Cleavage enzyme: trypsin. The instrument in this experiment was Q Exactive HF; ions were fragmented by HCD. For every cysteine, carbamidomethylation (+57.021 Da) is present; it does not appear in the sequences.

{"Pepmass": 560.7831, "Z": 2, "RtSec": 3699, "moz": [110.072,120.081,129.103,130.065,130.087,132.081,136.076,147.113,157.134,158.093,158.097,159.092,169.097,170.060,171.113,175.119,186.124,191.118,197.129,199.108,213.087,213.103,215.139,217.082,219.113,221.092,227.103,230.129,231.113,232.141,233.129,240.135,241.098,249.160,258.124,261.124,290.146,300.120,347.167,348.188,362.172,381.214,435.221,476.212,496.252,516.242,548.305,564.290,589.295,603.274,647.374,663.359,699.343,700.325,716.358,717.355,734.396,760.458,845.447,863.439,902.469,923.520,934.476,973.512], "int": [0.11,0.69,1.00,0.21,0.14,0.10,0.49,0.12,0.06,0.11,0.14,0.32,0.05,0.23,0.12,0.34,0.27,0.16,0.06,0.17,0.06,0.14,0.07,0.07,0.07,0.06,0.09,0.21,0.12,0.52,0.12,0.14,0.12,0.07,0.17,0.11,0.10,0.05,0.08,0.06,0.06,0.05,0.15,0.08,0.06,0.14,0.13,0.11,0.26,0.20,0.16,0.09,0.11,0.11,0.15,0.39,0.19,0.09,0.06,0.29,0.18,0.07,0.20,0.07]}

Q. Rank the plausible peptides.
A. WAEAVQNFR (confidence 99%)

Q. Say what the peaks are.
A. 175.119: y1+ | 564.290: y4+ | 663.359: y5+ | 734.396: y6+ | 863.439: y7+ | 934.476: y8+ | 258.124: b2+ | 158.093: y1-NH3+ | 230.129: a2+ | 120.081: immonium F | 159.092: immonium W
Probable co-eluting peptide: TPYIVLSGSGK, charge 2, m/z 561.32; its peaks: 147.113: y1+ | 199.108: b2+ | 348.188: y4+ | 362.172: b3+ | 435.221: y5+ | 548.305: y6+ | 647.374: y7+ | 760.458: y8+ | 923.520: y9+